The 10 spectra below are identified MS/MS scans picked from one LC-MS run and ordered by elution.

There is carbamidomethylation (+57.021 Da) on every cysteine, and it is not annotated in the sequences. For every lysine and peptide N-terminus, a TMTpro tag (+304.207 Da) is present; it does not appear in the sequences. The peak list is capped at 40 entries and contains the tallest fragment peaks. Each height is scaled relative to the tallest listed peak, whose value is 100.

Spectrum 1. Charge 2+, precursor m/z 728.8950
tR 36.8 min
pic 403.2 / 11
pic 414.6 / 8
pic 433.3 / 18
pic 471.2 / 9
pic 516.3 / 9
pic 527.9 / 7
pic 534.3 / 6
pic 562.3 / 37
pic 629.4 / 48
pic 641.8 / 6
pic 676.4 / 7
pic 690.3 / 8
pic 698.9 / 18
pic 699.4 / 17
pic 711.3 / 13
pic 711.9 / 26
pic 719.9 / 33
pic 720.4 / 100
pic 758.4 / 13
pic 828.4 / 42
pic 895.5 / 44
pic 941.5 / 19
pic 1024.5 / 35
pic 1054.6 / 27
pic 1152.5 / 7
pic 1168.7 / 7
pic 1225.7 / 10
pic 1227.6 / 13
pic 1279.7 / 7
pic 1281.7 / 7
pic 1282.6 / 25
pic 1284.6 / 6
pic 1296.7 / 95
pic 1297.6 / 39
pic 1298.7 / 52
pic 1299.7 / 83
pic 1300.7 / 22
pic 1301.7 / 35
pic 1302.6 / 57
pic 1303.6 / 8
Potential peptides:
1. QEHELINNR (0.99)
Calculated monoisotopic mass: 1455.7755 Da
Cleavages seen: 8 of 8
Organism: Streptomyces formicae
Precursor neutral mass: 1455.775 Da
Order not fixed by the main ion series: none
Assignments:
403.2: y3
414.6: b4^2+
433.3: b1
471.2: b5^2+
516.3: y4
527.9: b6^2+
534.3: a2
562.3: b2
629.4: y5
641.8: b8^2+
699.4: b3
719.9: parent-18^2+
758.4: y6
828.4: b4
895.5: y7
941.5: b5
1024.5: y8
1054.6: b6
1168.7: b7
1282.6: b8

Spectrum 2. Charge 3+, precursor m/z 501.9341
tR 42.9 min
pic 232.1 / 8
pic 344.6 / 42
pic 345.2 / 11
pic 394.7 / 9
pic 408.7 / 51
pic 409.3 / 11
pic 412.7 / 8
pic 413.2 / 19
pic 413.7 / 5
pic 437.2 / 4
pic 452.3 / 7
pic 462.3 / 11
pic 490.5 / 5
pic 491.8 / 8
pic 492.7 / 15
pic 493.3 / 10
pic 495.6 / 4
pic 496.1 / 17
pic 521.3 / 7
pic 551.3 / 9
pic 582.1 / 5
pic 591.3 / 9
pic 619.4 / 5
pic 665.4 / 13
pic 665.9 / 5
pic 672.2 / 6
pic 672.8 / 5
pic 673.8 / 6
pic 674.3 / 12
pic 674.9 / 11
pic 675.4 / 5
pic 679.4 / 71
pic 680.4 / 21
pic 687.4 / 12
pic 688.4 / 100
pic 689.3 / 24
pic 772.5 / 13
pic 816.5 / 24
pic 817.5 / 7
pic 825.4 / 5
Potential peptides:
1. FVQHPEASER (0.99)
Calculated monoisotopic mass: 1502.7802 Da
Cleavages seen: 7 of 9
Precursor neutral mass: 1502.780 Da
Order not fixed by the main ion series: A7-E9
Assignments:
344.6: y6^2+
408.7: b4^2+
413.2: y7^2+
452.3: b1
462.3: y4
496.1: parent-18^3+
551.3: b2
591.3: y5
665.4: b9^2+
679.4: b3
680.4: b3 isotope
688.4: y6
689.3: y6 isotope
816.5: b4
817.5: b4 isotope
825.4: y7

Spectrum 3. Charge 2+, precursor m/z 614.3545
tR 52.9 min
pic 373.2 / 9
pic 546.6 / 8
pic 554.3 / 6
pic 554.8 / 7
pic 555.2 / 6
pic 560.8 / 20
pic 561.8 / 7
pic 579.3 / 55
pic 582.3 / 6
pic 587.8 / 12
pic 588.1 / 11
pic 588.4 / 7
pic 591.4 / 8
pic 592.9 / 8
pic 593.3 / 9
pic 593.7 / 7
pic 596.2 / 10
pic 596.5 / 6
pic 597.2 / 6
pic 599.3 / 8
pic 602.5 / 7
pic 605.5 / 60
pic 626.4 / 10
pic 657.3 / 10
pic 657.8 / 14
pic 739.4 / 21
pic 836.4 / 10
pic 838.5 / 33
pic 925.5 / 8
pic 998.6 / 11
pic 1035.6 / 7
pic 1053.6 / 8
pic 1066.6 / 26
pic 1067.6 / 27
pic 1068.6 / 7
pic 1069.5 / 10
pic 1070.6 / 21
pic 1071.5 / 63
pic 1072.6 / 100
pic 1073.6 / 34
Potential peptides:
1. SYALVSQR (0.99)
Calculated monoisotopic mass: 1226.6944 Da
Cleavages seen: 6 of 7
Organism: Streptomyces formicae
Precursor neutral mass: 1226.694 Da
Order not fixed by the main ion series: Y2-A3
Assignments:
373.2: y3-17
605.5: parent-18^2+
626.4: b3
739.4: b4
836.4: y7
838.5: b5
925.5: b6
1035.6: b7-18
1053.6: b7

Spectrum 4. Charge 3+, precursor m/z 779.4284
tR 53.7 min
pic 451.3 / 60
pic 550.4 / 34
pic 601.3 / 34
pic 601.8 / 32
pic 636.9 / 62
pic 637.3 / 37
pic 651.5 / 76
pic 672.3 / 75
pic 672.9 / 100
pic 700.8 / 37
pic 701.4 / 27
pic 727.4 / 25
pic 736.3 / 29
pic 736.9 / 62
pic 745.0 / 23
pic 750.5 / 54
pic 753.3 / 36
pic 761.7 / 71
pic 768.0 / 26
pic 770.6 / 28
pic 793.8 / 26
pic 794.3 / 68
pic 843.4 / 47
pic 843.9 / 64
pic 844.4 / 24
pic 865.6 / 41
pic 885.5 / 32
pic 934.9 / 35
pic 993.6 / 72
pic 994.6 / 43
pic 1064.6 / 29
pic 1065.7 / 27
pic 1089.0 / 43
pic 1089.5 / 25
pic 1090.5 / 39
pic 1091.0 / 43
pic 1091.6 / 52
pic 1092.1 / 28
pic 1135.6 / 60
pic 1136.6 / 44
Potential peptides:
1. ASNGSVTVDHAGADVTVK (0.99)
Calculated monoisotopic mass: 2335.2629 Da
Cleavages seen: 9 of 17
Organism: Streptomyces formicae
Precursor neutral mass: 2335.263 Da
Order not fixed by the main ion series: A1-D9
Assignments:
451.3: y1
550.4: y2
601.3: y9^2+
636.9: b10^2+
651.5: y3
672.3: b11^2+
700.8: b12^2+
727.4: b13-18^2+
736.3: b13^2+
750.5: y4
794.3: b14^2+
843.9: b15^2+
865.6: y5
993.6: y7
994.6: y7 isotope
1064.6: y8
1135.6: b9
1136.6: b9 isotope

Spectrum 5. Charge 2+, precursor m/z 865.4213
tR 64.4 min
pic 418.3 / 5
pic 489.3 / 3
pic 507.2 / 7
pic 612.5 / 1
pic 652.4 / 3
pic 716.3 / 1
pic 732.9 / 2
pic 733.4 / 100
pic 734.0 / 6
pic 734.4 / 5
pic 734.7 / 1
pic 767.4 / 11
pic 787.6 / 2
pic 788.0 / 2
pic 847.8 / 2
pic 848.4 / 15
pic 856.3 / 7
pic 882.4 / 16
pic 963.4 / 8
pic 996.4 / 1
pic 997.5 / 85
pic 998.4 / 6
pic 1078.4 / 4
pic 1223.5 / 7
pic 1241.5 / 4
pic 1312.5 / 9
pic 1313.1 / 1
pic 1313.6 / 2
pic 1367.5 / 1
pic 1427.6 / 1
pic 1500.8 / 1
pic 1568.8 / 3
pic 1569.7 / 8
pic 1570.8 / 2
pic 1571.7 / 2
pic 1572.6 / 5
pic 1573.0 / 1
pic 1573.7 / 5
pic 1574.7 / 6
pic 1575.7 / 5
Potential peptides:
1. LAYDDDPEGFAGR (0.99)
Calculated monoisotopic mass: 1728.8280 Da
Cleavages seen: 8 of 12
Organism: Streptomyces formicae
Precursor neutral mass: 1728.828 Da
Order not fixed by the main ion series: P7-E8, G9-F10, A11-R13
Assignments:
418.3: b1
507.2: y5
652.4: b3
716.3: y7-17
733.4: y7
767.4: b4
848.4: y8
856.3: parent-18^2+
882.4: b5
963.4: y9
997.5: b6
998.4: b6 isotope
1078.4: y10
1241.5: y11
1312.5: y12
1427.6: b10

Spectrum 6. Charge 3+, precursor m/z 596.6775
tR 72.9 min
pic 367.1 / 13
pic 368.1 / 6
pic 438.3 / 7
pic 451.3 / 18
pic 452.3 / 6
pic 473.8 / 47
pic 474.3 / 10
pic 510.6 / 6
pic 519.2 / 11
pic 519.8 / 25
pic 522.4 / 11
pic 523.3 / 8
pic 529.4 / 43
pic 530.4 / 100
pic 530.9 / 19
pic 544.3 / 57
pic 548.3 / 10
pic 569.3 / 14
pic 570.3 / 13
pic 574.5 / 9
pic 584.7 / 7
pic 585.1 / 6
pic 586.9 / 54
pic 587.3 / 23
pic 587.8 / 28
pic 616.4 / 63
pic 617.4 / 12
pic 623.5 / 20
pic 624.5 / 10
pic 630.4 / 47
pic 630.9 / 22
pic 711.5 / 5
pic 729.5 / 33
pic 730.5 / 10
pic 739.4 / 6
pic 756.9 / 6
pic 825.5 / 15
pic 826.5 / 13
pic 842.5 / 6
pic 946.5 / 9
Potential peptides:
1. AVVEGDALLSPGVTR (0.90)
Calculated monoisotopic mass: 1787.0114 Da
Cleavages seen: 6 of 14
Organism: Streptomyces formicae
Precursor neutral mass: 1787.011 Da
Order not fixed by the main ion series: A1-V3, E4-A7, P11-V13, T14-R15
Assignments:
473.8: b7^2+
529.4: y5
530.4: b8^2+
574.5: b3
586.9: b9^2+
616.4: y6
617.4: y6 isotope
630.4: b10^2+
711.5: y7-18
729.5: y7
730.5: y7 isotope
756.9: b13^2+
825.5: y8-17
842.5: y8
946.5: b7

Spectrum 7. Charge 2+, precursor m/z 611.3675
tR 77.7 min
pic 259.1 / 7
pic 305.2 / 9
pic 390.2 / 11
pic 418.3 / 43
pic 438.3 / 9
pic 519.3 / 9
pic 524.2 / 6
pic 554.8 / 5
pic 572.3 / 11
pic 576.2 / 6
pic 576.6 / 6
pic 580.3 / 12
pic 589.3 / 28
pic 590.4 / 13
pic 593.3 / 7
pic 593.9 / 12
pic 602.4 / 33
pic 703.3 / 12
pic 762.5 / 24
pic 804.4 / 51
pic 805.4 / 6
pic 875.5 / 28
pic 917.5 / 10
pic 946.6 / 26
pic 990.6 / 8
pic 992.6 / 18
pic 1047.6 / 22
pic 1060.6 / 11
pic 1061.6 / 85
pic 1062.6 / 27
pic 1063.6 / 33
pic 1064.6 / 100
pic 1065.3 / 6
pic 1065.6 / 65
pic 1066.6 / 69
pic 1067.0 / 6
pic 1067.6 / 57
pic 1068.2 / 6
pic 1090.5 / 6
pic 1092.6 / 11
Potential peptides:
1. ITGWLATR (0.99)
Calculated monoisotopic mass: 1220.7202 Da
Cleavages seen: 6 of 7
Organism: Streptomyces formicae
Precursor neutral mass: 1220.720 Da
Order not fixed by the main ion series: G3-W4
Assignments:
259.1: y2-17
390.2: a1
418.3: b1
519.3: b2
602.4: parent-18^2+
703.3: y6
762.5: b4
804.4: y7
805.4: y7 isotope
875.5: b5
946.6: b6
1047.6: b7

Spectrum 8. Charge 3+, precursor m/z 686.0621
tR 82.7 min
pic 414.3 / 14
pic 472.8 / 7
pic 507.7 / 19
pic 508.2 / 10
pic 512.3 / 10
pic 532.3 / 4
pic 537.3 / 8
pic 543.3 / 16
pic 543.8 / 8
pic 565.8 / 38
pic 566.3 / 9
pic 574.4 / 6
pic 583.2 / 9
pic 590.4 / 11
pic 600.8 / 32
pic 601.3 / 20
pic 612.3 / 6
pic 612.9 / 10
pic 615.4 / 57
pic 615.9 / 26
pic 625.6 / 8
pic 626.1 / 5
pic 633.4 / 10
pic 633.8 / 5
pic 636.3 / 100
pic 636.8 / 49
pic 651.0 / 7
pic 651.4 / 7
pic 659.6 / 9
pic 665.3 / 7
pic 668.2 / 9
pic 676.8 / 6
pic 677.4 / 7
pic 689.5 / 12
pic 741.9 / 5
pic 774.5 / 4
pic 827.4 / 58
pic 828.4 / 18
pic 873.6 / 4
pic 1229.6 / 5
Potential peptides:
1. ALDGIVAEGVPGVTAQVR (0.90)
Calculated monoisotopic mass: 2055.1649 Da
Cleavages seen: 7 of 17
Organism: Streptomyces formicae
Precursor neutral mass: 2055.164 Da
Order not fixed by the main ion series: A1-I5, P11-V13, T14-R18
Assignments:
414.3: y8^2+
472.8: b7^2+
537.3: b8^2+
565.8: b9^2+
574.4: y5
615.4: b10^2+
689.5: y14-18^2+
741.9: b13^2+
774.5: b5
827.4: y8
828.4: y8 isotope
873.6: b6
1229.6: b10

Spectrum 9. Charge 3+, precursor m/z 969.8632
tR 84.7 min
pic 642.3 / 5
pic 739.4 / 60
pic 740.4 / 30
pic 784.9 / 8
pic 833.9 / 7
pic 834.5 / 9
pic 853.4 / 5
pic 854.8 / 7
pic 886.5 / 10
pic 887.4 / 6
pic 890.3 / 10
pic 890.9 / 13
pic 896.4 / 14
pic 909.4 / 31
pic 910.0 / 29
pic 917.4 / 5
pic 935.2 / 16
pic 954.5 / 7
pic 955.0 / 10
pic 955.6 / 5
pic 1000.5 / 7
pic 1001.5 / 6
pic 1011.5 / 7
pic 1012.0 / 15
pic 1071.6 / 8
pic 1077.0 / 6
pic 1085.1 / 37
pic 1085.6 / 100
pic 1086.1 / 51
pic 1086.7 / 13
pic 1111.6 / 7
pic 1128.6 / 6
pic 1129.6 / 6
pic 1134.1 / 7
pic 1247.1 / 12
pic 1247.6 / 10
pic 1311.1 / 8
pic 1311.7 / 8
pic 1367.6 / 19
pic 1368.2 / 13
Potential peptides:
1. QHVESLIVQNDVLQNFPPEQLR (0.99)
Calculated monoisotopic mass: 2906.5575 Da
Cleavages seen: 8 of 21
Organism: Streptomyces formicae
Precursor neutral mass: 2906.568 Da
Order not fixed by the main ion series: Q1-V12, P18-E19, Q20-L21
Assignments:
642.3: y5
739.4: y6
740.4: y6 isotope
833.9: b12^2+
886.5: y7
887.4: y7 isotope
890.9: b13^2+
955.0: b14^2+
1000.5: y8
1011.5: b15^2+
1085.6: b16^2+
1128.6: y9
1247.1: b19^2+
1367.6: b21^2+

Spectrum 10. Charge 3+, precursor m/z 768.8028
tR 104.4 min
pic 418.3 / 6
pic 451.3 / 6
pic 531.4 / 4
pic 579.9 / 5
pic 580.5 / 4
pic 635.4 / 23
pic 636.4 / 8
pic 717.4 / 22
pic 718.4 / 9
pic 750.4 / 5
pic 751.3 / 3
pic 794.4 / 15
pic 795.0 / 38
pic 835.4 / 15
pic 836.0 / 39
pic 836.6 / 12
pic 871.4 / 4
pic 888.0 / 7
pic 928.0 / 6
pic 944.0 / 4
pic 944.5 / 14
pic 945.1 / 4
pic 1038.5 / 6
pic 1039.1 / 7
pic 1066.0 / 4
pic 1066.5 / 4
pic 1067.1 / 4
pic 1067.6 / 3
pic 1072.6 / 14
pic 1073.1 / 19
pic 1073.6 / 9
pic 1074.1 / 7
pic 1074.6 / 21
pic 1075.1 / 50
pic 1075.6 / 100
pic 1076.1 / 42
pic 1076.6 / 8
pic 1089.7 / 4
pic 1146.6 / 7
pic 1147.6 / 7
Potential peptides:
1. LLADLATRPLWDALK (0.99)
Calculated monoisotopic mass: 2303.3862 Da
Cleavages seen: 7 of 14
Organism: Streptomyces formicae
Precursor neutral mass: 2303.387 Da
Order not fixed by the main ion series: A3-D4, L5-R8, P9-W11, A13-L14
Assignments:
418.3: b1
451.3: y1
531.4: b2
579.9: b8^2+
635.4: y3
636.4: y3 isotope
717.4: b4
718.4: b4 isotope
750.4: y4
794.4: y11^2+
835.4: b12^2+
888.0: y13^2+
928.0: b14^2+
944.5: y14^2+
1146.6: y7

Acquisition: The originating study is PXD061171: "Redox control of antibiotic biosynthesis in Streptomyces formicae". The specimen is from Streptomyces formicae. Sample details: material: whole-cell biomass; medium: SFM agar; time: 5 days growth. Proteolysis was carried out with trypsin. The mass spectrometer used was Orbitrap Eclipse, with CID as the fragmentation method. Fragment tolerance: 0.5 m/z.